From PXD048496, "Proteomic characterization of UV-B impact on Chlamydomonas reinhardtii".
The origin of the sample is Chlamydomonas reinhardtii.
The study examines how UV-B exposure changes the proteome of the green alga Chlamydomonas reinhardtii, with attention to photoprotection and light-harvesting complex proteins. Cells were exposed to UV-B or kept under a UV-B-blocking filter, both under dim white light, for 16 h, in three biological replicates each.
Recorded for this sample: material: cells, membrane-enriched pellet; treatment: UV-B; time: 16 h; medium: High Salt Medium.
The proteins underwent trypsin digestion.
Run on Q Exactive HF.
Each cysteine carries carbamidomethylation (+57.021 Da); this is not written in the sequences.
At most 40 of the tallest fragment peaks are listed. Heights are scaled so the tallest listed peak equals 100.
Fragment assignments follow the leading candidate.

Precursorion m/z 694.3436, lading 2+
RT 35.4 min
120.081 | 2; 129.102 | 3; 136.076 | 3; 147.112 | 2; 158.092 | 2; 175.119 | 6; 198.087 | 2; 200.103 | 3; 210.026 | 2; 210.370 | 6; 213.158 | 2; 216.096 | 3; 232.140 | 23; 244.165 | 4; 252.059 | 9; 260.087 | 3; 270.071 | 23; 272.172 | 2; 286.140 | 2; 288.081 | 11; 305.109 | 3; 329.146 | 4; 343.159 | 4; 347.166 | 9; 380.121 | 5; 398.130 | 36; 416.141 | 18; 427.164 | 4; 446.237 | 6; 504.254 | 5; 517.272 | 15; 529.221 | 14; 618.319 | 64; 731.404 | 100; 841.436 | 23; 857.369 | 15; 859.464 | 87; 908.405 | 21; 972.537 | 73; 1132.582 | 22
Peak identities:
y7: 731.404
y8: 859.464
y9: 972.537
y6: 618.319
b4-H2O: 398.130
y2: 232.140
b3-H2O: 270.071
b4: 416.141
y5: 517.272
b5: 529.221
b3: 288.081
y3: 347.166
y4: 446.237
y1: 175.119
internal-AVDG: 343.159
a3: 260.087
internal-SQ: 216.096
internal-SQ-H2O: 198.087
internal-AVD: 286.140
y1-NH3: 158.092
ID: [+27.9949]-DGSQLQLTAVDGR
Estimated confidence: 85%
Formula: C56H94N18O23 | Precursor mass error: -0.9 ppm | Cleavages seen: 10 of 12 | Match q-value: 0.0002 | Observed mass: 1386.673 Da